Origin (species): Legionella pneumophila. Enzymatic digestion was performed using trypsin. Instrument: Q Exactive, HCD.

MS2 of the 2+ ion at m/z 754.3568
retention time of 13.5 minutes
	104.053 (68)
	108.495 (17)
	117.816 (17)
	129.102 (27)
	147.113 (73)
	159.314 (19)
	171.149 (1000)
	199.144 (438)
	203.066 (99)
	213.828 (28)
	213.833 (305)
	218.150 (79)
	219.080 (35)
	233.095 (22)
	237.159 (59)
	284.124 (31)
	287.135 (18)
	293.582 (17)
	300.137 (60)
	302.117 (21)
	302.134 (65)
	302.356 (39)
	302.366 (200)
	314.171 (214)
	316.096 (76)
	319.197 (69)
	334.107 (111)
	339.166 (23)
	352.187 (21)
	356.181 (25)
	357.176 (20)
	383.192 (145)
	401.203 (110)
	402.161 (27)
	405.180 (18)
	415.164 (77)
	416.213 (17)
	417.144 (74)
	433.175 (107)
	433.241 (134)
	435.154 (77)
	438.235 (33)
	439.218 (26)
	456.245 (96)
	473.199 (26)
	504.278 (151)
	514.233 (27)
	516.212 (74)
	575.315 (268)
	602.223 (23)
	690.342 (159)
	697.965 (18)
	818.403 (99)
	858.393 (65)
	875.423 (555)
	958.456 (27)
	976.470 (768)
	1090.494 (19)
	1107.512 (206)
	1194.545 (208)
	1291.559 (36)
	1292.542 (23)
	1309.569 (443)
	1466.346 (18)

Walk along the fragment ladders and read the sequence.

The neutral mass calculated from the precursor m/z 754.3568 and charge 2+ is 1506.699 Da.

y series from the C-terminal end, starting value H2O + H+ (19.018):
y1 147.113: +128.095 = K
y2 218.150: +71.037 = A
y3 319.197: +101.047 = T
y4 433.241: +114.044 = N
y5 504.278: +71.037 = A
y6 575.315: +71.037 = A
y7 690.342: +115.027 = D
y8 818.403: +128.061 = Q
y9 875.423: +57.020 = G
y10 976.470: +101.047 = T
y11 1107.512: +131.042 = M
y12 1194.545: +87.033 = S
y13 1309.569: +115.024 = D
Subtract the last y ion from the whole peptide (MH+): 198.14 = possibly V + V

From the N-terminus, the b series, with one proton (1.007) as its origin:
b2 199.144: +198.137 = possibly V + V
b3 314.171: +115.027 = D
b4 401.203: +87.032 = S

The steps fix [198.137 Da]DSMTGQDAANTAK, where a mass stands for residues that they leave open.

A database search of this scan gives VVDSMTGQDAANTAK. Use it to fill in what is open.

198.137 Da is VV, whose residues add up to 198.137.
The whole peptide comes to 1506.698 Da, against 1506.699 measured.

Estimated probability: 99%
Identified fragments: [(147.113, "y1 +K"), (218.150, "y2 +A"), (319.197, "y3 +T"), (433.241, "y4 +N"), (504.278, "y5 +A"), (575.315, "y6 +A"), (690.342, "y7 +D"), (818.403, "y8 +Q"), (875.423, "y9 +G"), (976.470, "y10 +T"), (1107.512, "y11 +M"), (1194.545, "y12 +S"), (1309.569, "y13 +D"), (199.144, "b2 +VV"), (314.171, "b3 +D"), (401.203, "b4 +S"), (129.102, "y1-H2O"), (416.213, "y4-NH3"), (858.393, "y9-NH3"), (958.456, "y10-H2O"), (1090.494, "y11-NH3"), (1291.559, "y13-H2O"), (1292.542, "y13-NH3"), (383.192, "b4-H2O"), (514.233, "b5-H2O"), (171.149, "a2"), (203.066, "internal DS"), (219.080, "internal SM"), (233.095, "internal MT"), (284.124, "internal VDS-H2O"), (287.135, "internal TGQ"), (302.134, "internal VDS"), (316.096, "internal DSM-H2O"), (334.107, "internal DSM"), (402.161, "internal TGQD"), (433.175, "internal VDSM"), (435.154, "internal DSMT"), (104.053, "immonium M")]